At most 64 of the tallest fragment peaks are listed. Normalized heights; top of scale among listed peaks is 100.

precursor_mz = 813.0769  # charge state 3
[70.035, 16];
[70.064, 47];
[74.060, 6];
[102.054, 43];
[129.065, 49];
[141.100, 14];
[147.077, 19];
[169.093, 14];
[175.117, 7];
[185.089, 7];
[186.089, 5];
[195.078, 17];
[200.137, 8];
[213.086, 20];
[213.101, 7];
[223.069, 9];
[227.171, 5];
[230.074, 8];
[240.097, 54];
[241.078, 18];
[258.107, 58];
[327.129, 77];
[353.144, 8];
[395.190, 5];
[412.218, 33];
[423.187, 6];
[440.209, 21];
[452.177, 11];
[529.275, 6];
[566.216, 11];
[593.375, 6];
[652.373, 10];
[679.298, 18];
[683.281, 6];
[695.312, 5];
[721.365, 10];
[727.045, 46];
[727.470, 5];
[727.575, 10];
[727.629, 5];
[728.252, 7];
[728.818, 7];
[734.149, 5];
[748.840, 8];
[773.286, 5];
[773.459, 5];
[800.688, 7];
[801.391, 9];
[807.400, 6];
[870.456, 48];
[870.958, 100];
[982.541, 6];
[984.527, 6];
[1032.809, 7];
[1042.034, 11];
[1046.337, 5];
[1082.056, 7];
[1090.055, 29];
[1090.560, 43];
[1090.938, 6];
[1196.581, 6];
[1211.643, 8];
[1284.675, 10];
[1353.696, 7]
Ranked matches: {"EQPDNIPAFAAAYFENLLEKR selected as M+1": "60%"}
Neutral mass: 2436.209 Da (M+1 peak)
Marked peaks:
70.064,imm(P)
102.054,a1
175.117,y1
240.097,b2-H2O
241.078,b2-NH3
258.107,b2
327.129,PDN internal
440.209,PDNI internal
452.177,b4-H2O
529.275,PAFAAA internal
566.216,b5-H2O
679.298,b6-H2O
727.045,y19(3+)
870.456,y15(2+)
870.958,y15(2+) M+1
1090.055,y19(2+)
1090.560,y19(2+) M+1
1211.643,y9
1353.696,y11

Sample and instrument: Material from Equus caballus was analysed. Recorded for this sample: material: spermatozoa; method: reversed-phase UHPLC, positive ESI, Q-TOF, auto MS/MS, label-free. Enzyme: trypsin. Fragmentation by CID.